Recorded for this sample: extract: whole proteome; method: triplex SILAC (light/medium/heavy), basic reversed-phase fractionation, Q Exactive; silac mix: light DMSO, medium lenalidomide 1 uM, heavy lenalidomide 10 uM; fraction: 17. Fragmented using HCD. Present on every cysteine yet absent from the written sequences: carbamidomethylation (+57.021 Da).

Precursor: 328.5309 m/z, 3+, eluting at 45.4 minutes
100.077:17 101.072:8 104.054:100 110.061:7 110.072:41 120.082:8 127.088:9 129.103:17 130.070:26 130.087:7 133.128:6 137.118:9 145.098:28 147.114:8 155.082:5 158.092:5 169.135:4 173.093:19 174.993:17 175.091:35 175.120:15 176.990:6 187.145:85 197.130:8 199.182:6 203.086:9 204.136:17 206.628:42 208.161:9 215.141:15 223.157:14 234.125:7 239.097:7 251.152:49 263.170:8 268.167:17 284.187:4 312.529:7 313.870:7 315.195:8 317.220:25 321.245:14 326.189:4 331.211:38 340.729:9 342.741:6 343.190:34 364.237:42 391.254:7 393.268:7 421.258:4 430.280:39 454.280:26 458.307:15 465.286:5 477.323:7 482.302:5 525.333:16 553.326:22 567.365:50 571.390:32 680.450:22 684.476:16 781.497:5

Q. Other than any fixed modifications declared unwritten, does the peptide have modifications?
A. No.

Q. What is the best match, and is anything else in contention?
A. MATILHLGK
Match probability: 0.99
Also possible: n/a

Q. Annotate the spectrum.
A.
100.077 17 unassigned
101.072 8 unassigned
104.054 100 immonium M
110.061 7 unassigned
110.072 41 immonium H
120.082 8 unassigned
127.088 9 unassigned
129.103 17 y1-H2O
130.070 26 unassigned
130.087 7 y1-NH3
133.128 6 unassigned
137.118 9 unassigned
145.098 28 unassigned
147.114 8 y1
155.082 5 unassigned
158.092 5 unassigned
169.135 4 unassigned
173.093 19 unassigned
174.993 17 unassigned
175.091 35 a2
175.120 15 unassigned
176.990 6 unassigned
187.145 85 unassigned
197.130 8 unassigned
199.182 6 unassigned
203.086 9 b2
204.136 17 y2
206.628 42 unassigned
208.161 9 unassigned
215.141 15 unassigned
223.157 14 unassigned
234.125 7 unassigned
239.097 7 unassigned
251.152 49 unassigned
263.170 8 unassigned
268.167 17 unassigned
284.187 4 y5++
312.529 7 unassigned
313.870 7 unassigned
315.195 8 unassigned
317.220 25 y3
321.245 14 unassigned
326.189 4 unassigned
331.211 38 unassigned
340.729 9 y6++
342.741 6 unassigned
343.190 34 unassigned
364.237 42 int. ILH
391.254 7 y7++
393.268 7 unassigned
421.258 4 int. LHLG
430.280 39 unassigned
454.280 26 y4
458.307 15 unassigned
465.286 5 int. TILH
477.323 7 int. ILHL
482.302 5 unassigned
525.333 16 unassigned
553.326 22 unassigned
567.365 50 y5
571.390 32 unassigned
680.450 22 y6
684.476 16 unassigned
781.497 5 y7

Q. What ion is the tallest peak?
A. The signal at m/z 104.054 is annotated immonium M: the immonium ion of methionine.

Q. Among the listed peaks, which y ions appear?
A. y1, y2, y3, y4, y5, y6 and y7.

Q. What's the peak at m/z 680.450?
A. The annotation at m/z 680.450 is y6, which stands for the last 6 residues (ILHLGK), charge 1+.